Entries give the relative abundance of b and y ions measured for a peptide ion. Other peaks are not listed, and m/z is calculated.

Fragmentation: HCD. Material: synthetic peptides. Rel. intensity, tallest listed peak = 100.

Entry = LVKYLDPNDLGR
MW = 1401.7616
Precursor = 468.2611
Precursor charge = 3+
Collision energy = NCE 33
175.119=15% [y1+]
213.160=16% [b2+]
232.140=38% [y2+]
336.177=50% [y6++]
341.255=7% [b3+]
345.224=83% [y3+]
366.718=3% [b6++]
393.691=1% [y7++]
415.245=1% [b7++]
460.251=71% [y4+]
504.318=25% [b4+]
574.294=66% [y5+]
595.812=14% [y10++]
617.402=14% [b5+]
645.346=1% [y11++]
671.347=100% [y6+]
732.429=28% [b6+]
786.374=11% [y7+]
899.458=13% [y8+]
1058.552=1% [b9+]
1062.521=15% [y9+]

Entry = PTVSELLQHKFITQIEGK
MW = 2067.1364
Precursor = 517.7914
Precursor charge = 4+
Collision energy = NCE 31
147.113=21% [y1+]
199.108=66% [b2+]
204.134=96% [y2+]
223.634=4% [y4++]
298.176=20% [b3+]
333.177=57% [y3+]
338.187=6% [y6++]
385.208=13% [b4+]
400.896=6% [y10+++]
427.571=5% [b11+++]
443.582=1% [y11+++]
446.261=87% [y4+]
465.266=4% [b12+++]
468.263=5% [y8++]
481.277=7% [y12+++]
498.949=2% [b13+++]
503.272=4% [b9++]
514.251=57% [b5+]
518.972=9% [y13+++]
532.311=17% [y9++]
541.635=4% [b14+++]
567.319=21% [b10++]
574.320=40% [y5+]
579.330=2% [b15+++]
590.996=16% [y15+++]
600.840=59% [y10++]
624.019=17% [y16+++]
627.335=66% [b6+]
640.854=33% [b11++]
641.351=23% [b17+++]
657.702=7% [y17+++]
664.870=17% [y11++]
675.367=77% [y6+]
697.396=13% [b12++]
721.412=39% [y12++]
740.419=6% [b7+]
747.919=6% [b13++]
777.954=27% [y13++]
788.451=18% [y7+]
811.949=11% [b14++]
842.475=19% [y14++]
868.477=11% [b8+]
885.991=100% [y15++]
935.520=42% [y8+]
1005.536=2% [b9+]
1063.615=15% [y9+]
1200.674=6% [y10+]

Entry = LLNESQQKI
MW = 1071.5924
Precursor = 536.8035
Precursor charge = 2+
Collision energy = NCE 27
132.102=3% [y1+]
227.175=39% [b2+]
260.197=10% [y2+]
341.218=8% [b3+]
388.255=5% [y3+]
423.719=6% [y7++]
470.261=5% [b4+]
471.256=4% [b8++]
480.261=8% [y8++]
516.314=3% [y4+]
557.293=1% [b5+]
603.346=21% [y5+]
685.352=2% [b6+]
732.389=15% [y6+]
813.410=4% [b7+]
846.432=100% [y7+]
941.505=2% [b8+]
959.516=16% [y8+]

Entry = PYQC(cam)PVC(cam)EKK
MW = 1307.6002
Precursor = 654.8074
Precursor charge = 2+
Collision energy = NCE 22
147.113=29% [y1+]
261.123=74% [b2+]
275.208=48% [y2+]
389.182=82% [b3+]
404.250=6% [y3+]
524.749=86% [y8++]
549.213=59% [b4+]
564.281=21% [y4+]
606.281=76% [y9++]
745.334=26% [b6+]
760.402=88% [y6+]
905.364=9% [b7+]
920.433=100% [y7+]
1034.407=56% [b8+]
1048.491=92% [y8+]
1162.502=44% [b9+]
1211.555=21% [y9+]

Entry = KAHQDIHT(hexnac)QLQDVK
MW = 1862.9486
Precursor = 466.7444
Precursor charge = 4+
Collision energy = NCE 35
147.113=72% [y1+]
181.108=5% [y3++]
200.139=9% [b2+]
246.181=100% [y2+]
290.646=1% [b5++]
337.198=11% [b3+]
361.208=10% [y3+]
415.717=12% [b7++]
465.257=4% [b4+]
489.267=8% [y4+]
580.284=27% [b5+]
602.351=16% [y5+]
693.368=13% [b6+]
700.357=6% [y10++]
730.409=7% [y6+]
830.427=7% [b7+]

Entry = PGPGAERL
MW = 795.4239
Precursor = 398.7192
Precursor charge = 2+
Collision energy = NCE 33
132.102=3% [y1+]
155.081=24% [b2+]
288.203=6% [y2+]
321.682=50% [y6++]
333.172=1% [b7++]
350.193=3% [y7++]
417.246=4% [y3+]
488.283=9% [y4+]
545.304=63% [y5+]
642.357=43% [y6+]
665.337=1% [b7+]
699.378=100% [y7+]

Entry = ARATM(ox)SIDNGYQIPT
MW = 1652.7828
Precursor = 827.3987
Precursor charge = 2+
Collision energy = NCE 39
217.118=100% [y2+]
228.146=3% [b2+]
330.202=3% [y3+]
400.230=2% [b4+]
517.240=16% [b10++]
547.266=4% [b5+]
634.298=6% [b6+]
747.382=7% [b7+]
862.409=12% [b8+]
976.452=3% [b9+]
1033.473=17% [b10+]
1196.536=6% [b11+]
1324.595=5% [b12+]

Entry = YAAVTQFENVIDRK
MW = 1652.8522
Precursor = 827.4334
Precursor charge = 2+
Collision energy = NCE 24
303.214=33% [y2+]
306.145=67% [b3+]
625.330=33% [y10++]
674.865=33% [y11++]
710.383=67% [y12++]
1020.547=33% [y8+]
1249.654=100% [y10+]